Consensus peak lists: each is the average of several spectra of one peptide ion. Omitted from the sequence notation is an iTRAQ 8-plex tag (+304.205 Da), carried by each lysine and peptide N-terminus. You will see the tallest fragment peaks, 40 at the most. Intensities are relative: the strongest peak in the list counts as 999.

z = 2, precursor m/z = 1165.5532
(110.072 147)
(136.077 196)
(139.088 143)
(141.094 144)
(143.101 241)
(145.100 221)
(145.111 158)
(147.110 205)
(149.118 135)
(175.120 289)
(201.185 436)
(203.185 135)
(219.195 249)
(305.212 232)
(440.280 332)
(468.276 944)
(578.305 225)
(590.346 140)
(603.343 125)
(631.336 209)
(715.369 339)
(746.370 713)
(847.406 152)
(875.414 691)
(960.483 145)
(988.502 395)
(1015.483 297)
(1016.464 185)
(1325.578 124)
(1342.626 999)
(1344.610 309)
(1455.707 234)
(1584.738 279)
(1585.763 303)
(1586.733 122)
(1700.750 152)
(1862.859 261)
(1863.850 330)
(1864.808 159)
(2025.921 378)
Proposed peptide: YYDELPTEGNEHGQAFR
Estimated probability: 0.99
Chemical formula: C96[13C]7H148N27[15N]O34
Stretches of unproven order: P6-E8, G9-E11, G13-F16
Annotated peaks: 175.120 -> y1, 578.305 -> y5, 715.369 -> y6, 1015.483 -> y9, 1342.626 -> y12, 1455.707 -> y13, 1584.738 -> y14, 1862.859 -> y16, 468.276 -> b1, 631.336 -> b2, 746.370 -> b3, 875.414 -> b4, 988.502 -> b5, 1325.578 -> y12-NH3, 440.280 -> a1, 603.343 -> a2, 110.072 -> H immonium, 136.077 -> Y immonium, 305.212 -> tag ion, 1585.763 -> y14 13C, 1863.850 -> y16 13C

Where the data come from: This sample is of Escherichia coli origin. The technique used to fragment the peptides was HCD.